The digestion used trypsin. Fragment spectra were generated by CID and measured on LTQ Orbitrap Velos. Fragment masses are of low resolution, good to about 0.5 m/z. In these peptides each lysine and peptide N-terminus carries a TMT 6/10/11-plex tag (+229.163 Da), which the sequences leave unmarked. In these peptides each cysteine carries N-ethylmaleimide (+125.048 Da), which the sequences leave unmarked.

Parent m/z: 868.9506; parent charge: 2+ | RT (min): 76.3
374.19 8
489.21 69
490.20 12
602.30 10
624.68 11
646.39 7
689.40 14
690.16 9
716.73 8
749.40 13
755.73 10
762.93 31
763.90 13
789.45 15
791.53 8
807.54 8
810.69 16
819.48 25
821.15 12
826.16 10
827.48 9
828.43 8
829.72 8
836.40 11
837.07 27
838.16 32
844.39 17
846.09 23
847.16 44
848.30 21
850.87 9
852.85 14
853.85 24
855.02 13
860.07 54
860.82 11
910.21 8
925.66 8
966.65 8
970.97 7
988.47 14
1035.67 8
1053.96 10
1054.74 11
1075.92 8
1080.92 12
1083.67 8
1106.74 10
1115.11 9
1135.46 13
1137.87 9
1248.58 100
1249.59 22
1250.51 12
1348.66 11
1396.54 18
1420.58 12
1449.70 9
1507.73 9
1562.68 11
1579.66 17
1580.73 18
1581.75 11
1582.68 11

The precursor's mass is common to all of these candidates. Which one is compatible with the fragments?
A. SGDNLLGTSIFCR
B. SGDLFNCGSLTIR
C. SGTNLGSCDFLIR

It's B: SGDLFNCGSLTIR.

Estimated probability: 0.99
Peaks accounted for: 374.19 (b(2)), 489.21 (b(3)), 490.20 (b(3) iso1), 602.30 (b(4)), 646.39 (y(6)), 749.40 (b(5)), 860.07 (prec-18^2), 988.47 (y(8)), 1135.46 (y(9)), 1248.58 (y(10)), 1249.59 (y(10) iso1), 1348.66 (b(10)), 1420.58 (y(12)), 1449.70 (b(11)), 1562.68 (b(12))